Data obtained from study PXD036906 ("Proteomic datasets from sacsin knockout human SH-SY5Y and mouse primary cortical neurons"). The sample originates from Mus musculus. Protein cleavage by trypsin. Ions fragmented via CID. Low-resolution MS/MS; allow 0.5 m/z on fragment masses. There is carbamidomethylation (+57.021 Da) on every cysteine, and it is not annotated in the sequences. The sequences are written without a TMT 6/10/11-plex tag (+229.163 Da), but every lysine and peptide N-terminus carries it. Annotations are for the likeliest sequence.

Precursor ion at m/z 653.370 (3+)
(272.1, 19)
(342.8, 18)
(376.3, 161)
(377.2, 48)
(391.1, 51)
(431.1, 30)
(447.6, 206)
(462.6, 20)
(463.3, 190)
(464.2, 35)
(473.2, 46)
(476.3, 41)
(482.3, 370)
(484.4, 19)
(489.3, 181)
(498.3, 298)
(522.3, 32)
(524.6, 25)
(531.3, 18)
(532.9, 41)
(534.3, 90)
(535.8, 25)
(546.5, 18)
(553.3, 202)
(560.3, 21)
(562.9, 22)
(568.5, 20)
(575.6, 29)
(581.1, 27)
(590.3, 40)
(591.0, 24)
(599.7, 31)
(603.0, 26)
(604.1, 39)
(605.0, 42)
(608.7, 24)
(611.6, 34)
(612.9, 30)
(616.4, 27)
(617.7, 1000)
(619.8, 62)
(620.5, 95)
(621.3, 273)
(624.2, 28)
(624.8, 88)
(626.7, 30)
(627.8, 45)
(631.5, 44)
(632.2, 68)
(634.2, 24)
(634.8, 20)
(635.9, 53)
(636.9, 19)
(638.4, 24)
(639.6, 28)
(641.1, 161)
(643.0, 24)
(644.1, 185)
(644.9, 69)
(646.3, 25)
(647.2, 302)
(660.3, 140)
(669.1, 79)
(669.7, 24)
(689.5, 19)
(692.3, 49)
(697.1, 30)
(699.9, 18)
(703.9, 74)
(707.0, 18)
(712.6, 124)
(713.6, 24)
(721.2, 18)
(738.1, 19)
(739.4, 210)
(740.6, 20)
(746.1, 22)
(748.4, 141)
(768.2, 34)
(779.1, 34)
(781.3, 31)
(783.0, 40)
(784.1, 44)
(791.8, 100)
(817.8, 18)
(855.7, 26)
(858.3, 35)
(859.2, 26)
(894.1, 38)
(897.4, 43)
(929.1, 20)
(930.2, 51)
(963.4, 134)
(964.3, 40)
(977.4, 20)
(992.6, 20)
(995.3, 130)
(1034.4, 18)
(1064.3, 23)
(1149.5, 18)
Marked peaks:
- y1, 376.3
- y2, 463.3
- y3, 534.3
- y4, 621.3
- y5, 692.3
- y8, 963.4
- y8(2+), 482.3
- y9(2+), 532.9
- b5, 781.3
- b6(2+), 447.6
- b7, 995.3
- b7(2+), 498.3
- b12(2+), 712.6
- b13(2+), 748.4
- b14(2+), 791.8
- b7-18(2+), 489.3
- b10-18(2+), 624.8
- b11-18(2+), 660.3
- b13-18(2+), 739.4
- a3, 553.3
- precursor-18(3+), 647.2
- y1 13C, 377.2
- y2 13C, 464.2
- y8 13C, 964.3
Best candidate: ITHAELTPSSASASK
Confidence: 99%
Other possibilities: none close
Modifications: only the fixed ones | Molecular formula: C79[13C]8H146N20[15N]2O28 | Bonds covered: 8 of 14 | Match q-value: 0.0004 | Neutral mass: 1957.088 Da